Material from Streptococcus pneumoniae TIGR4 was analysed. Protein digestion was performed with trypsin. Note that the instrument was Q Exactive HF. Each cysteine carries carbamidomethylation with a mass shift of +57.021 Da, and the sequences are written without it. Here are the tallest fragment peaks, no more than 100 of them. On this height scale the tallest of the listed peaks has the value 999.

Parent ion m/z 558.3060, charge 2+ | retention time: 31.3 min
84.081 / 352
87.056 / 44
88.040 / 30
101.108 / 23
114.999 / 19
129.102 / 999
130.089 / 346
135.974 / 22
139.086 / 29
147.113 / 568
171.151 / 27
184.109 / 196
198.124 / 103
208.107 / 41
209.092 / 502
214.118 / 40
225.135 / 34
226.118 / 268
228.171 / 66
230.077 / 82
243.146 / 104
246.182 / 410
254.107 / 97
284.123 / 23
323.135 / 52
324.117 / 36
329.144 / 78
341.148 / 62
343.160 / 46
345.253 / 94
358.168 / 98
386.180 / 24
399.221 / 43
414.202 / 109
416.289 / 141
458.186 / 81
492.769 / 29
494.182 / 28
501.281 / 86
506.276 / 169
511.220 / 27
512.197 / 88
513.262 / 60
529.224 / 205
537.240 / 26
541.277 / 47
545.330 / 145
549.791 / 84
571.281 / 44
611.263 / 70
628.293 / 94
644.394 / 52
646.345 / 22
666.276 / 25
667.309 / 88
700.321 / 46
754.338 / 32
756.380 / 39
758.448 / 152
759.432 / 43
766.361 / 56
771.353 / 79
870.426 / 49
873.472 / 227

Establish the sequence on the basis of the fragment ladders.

Given a precursor m/z of 558.3060 and a charge of 2+, the neutral mass equals 1114.597 Da.

y ladder, starting at 19.018 for water plus a proton, read from the C-terminus:
y1 147.113: +128.095 = K
y2 246.182: +99.069 = V
y3 345.253: +99.071 = V
y4 416.289: +71.036 = A
y5 545.330: +129.041 = E
y6 644.394: +99.064 = V
y7 758.448: +114.054 = N
y8 873.472: +115.024 = D
Gap from the last y ion to MH+: 242.13 = tentatively E + L/I, or K + N, order unknown

b-ion series, N-terminus onward, starting at 1.007 (a proton):
b2 243.146: +242.139 = tentatively E + L/I, or K + N, order unknown
b3 358.168: +115.022 = D
b5 571.281: +213.113 = tentatively G + R, or N + V, order unknown
b6 700.321: +129.040 = E
b7 771.353: +71.032 = A
b8 870.426: +99.073 = V
MH+ - H2O - last b ion: 227.17 = tentatively K + V, order unknown

The steps fix (242.139 Da)DNVEAVVK, where a mass stands for residues that they leave open.

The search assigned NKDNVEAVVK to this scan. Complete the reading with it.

The gap of 242.139 is NK, calculated 242.138.
Calculated mass 1114.598 Da; observed 1114.597 Da.

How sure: 99%
Fragment matches: 147.11: y1+; 246.18: y2+; 345.25: y3+; 416.29: y4+; 545.33: y5+; 644.39: y6+; 758.45: y7+; 873.47: y8+; 501.28: y9++; 243.15: b2+; 358.17: b3+; 571.28: b5+; 700.32: b6+; 771.35: b7+; 386.18: b7++; 870.43: b8+; 129.10: y1-H2O+; 228.17: y2-H2O+; 492.77: y9-NH3++; 225.14: b2-H2O+; 226.12: b2-NH3+; 341.15: b3-NH3+; 754.34: b7-NH3+; 87.06: a1+; 549.79: precursor-NH3++; 329.14: internal DNV; 343.16: internal NVE; 399.22: internal VEAV; 458.19: internal DNVE; 84.08: imm(K-NH3); 88.04: imm(D); 101.11: imm(K)